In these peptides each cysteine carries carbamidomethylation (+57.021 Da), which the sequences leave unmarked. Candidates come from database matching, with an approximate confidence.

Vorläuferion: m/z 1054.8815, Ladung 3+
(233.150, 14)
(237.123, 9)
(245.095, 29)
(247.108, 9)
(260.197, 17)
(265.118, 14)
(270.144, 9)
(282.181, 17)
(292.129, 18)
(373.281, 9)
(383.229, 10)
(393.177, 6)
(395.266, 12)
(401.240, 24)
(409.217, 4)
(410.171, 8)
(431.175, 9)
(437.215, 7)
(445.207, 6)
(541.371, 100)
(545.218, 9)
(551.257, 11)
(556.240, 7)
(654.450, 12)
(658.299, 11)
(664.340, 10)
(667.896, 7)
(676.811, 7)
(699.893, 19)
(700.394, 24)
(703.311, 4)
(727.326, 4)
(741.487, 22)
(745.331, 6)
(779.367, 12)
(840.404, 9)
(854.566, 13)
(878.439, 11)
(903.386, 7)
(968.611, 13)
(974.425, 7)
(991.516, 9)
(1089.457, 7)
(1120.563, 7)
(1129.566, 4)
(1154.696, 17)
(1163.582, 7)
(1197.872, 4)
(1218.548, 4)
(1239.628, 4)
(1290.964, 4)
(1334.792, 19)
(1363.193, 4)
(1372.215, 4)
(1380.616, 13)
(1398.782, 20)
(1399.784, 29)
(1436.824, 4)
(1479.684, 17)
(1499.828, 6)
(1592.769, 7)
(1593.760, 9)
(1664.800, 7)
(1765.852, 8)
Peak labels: y2 = 260.20, y3 = 373.28, y5 = 541.37, y6 = 654.45, y7 = 741.49, y8 = 854.57, y9 = 968.61, y10 = 1154.70, y12 = 1398.78, y12++ = 699.89, y13 = 1499.83, b2 = 265.12, b4 = 556.24, b5 = 703.31, b7 = 903.39, b8 = 974.43, b9 = 1089.46, b11 = 1380.62, b12 = 1479.68, b13 = 1592.77, y12-CH4SO++ = 667.90, b2-H2O = 247.11, b3-H2O = 410.17, a2 = 237.12, internal-PM(ox) = 245.10, internal-ATP = 270.14, internal-IPA = 282.18, internal-YQ = 292.13, internal-IATP = 383.23, internal-TYQ = 393.18, internal-IPAI = 395.27, internal-PM(ox)W = 431.18, internal-PM(ox)WN = 545.22, internal-PM(ox)WNL = 658.30, internal-PM(ox)WNLS = 745.33, y12++ iso1 = 700.39, y12 iso1 = 1399.78, b13 iso1 = 1593.76
Peptide call: YTYQFAEADKYVIATPM(ox)WNLSIPAILK
Confidence: secure
Other candidates: none
Formula: C150H224N32O41S
Calculated mass: 3161.6147 Da
Error: +2.5 ppm
Share of listed intensity explained: 73%
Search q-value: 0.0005
Taxon: Coprothermobacter proteolyticus
Observed mass: 3161.623 Da
Order not fixed by the main ion series: Y1-T2, Y3-Q4, A6-E7, K10-Y11, P16-M17, P23-A24, L26-K27

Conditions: Recorded for this sample: organism: SEM1b microbial consortium (Ruminiclostridium thermocellum, Coprothermobacter proteolyticus, Methanothermobacter thermautotrophicus and others); material: cells from culture; medium: spruce cellulose medium; time: 13 h. The digest was prepared with trypsin. Spectra from Q Exactive, fragmentation method HCD.